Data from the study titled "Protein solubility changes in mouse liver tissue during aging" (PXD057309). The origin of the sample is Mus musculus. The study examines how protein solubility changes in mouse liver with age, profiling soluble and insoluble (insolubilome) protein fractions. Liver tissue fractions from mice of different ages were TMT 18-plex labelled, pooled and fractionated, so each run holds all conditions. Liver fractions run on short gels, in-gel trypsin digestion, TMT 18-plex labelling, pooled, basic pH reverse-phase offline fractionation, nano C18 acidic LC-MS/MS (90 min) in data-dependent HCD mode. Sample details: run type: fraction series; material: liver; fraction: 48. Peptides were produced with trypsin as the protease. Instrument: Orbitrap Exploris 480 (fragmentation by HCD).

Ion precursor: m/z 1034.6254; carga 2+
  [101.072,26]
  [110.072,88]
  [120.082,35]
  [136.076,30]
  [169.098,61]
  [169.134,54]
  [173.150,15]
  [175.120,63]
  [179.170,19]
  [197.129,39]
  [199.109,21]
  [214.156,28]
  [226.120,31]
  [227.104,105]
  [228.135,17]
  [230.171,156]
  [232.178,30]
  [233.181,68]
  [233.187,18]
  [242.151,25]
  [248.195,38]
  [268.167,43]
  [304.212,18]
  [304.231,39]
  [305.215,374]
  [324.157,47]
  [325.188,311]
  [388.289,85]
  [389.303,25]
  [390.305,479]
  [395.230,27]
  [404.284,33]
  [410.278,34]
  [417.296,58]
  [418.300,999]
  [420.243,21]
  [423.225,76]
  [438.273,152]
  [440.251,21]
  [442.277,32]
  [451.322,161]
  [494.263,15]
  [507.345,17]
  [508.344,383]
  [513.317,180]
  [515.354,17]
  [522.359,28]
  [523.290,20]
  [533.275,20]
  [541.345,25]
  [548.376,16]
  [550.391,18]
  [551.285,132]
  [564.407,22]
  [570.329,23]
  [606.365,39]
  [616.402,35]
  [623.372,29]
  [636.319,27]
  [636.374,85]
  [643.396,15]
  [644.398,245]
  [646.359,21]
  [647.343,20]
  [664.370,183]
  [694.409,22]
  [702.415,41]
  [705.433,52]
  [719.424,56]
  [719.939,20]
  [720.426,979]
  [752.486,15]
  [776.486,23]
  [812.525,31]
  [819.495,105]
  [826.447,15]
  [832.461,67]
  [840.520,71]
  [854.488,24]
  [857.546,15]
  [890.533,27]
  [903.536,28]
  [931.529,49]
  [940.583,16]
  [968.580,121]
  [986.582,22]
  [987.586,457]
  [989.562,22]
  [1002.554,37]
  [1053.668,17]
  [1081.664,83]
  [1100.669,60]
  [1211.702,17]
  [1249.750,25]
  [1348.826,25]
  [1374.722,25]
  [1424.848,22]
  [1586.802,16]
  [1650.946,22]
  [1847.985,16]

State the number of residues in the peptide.
Residues: 14.

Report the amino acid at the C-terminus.
Lysine, symbol K.

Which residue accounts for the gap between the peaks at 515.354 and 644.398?
It works out to 129.044, which fits glutamate (E) (residue mass 129.043).

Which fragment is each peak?
451.322 → y1
508.344 → y2
623.372 → y3
720.426 → y4
819.495 → y5
890.533 → y6
987.586 → y7
1100.669 → y8
1424.848 → y11
1650.946 → y13
418.300 → b1
515.354 → b2
644.398 → b3
840.520 → b5
968.580 → b6
1081.664 → b7
1249.750 → b9
1348.826 → b10
702.415 → y4-H2O
1211.702 → y9-NH3
390.305 → a1
616.402 → a3
812.525 → a5
940.583 → a6
1053.668 → a7
169.098 → internal-PA
169.134 → internal-PV-CO
197.129 → internal-PV
199.109 → internal-PE-CO
214.156 → internal-QL-CO
227.104 → internal-PE
228.135 → internal-VQ
242.151 → internal-QL
268.167 → internal-PAV
324.157 → internal-PEP
325.188 → internal-PVQ
423.225 → internal-PEPV
438.273 → internal-PVQL
551.285 → internal-PEPVQ
606.365 → internal-PVQLPA
664.370 → internal-PEPVQL
101.072 → immonium Q
305.215 → intact tag

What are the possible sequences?
(tmtpro)-IPEPVQLPAVPDGK(tmtpro)
Probability: 99%